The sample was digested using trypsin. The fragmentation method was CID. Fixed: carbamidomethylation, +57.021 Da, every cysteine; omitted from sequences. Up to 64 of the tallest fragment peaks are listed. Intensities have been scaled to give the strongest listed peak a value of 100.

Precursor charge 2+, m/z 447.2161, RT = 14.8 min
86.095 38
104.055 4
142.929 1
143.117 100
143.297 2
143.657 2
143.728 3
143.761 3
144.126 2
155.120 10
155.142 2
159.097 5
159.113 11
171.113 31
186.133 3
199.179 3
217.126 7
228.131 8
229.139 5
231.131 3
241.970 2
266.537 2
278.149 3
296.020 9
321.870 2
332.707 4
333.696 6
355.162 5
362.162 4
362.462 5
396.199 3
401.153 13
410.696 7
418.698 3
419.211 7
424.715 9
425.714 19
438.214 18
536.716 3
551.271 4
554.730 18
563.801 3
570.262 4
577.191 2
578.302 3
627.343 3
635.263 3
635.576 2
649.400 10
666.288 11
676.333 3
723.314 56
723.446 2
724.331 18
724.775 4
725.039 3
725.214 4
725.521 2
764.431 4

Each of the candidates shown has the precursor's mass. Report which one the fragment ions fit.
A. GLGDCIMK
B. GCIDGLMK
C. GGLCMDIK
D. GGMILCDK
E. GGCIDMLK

A fits best. Totals of matched b and y ions: 8 for A, 2 for B, 3 for C, 1 for D and 1 for E.

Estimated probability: 95%
Marked peaks:
imm L/I 86.095
imm M 104.055
a2+ 143.117
b2+ 171.113
b3+ 228.131
y2+ 278.149
y6++ 362.162
y7++ 418.698
p-H2O++ 438.214
y4+ 551.271
y5+ 666.288
y6+ 723.314